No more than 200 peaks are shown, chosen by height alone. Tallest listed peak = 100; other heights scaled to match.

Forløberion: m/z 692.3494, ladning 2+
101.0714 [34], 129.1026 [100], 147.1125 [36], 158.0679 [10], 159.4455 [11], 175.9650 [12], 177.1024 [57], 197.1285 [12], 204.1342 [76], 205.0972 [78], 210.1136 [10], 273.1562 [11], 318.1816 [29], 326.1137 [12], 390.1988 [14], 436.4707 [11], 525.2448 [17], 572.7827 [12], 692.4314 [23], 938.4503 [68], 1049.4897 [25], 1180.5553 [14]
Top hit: GFLQGSKEFADGK
Confidence: 0.99
Formula: C62H94N16O20; Bonds covered: 6 of 12; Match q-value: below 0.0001; From protein: Uncharacterized protein (NVIE_015510, A0A060HKN1); Protein positions: 61-73; Residues the ladder does not order: G1-F2, G5-F9, A10-D11
Assigned peaks: [(101.0714, "Imm-Q"), (129.1026, "y(1)-H2O"), (147.1125, "y(1)"), (177.1024, "a(2)"), (204.1342, "y(2)"), (205.0972, "b(2)"), (273.1562, "GSK internal"), (318.1816, "b(3)"), (390.1988, "y(4)"), (525.2448, "y(10)-NH3^2"), (938.4503, "y(9)"), (1049.4897, "y(10)-NH3"), (1180.5553, "b(11)")]

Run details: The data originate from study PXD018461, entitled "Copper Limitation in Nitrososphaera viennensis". The sample comes from Nitrososphaera viennensis EN76. Digested with trypsin. Acquired on Q Exactive Plus. Fragment m/z values are singly charged equivalents where a charge could be assigned, and as recorded otherwise.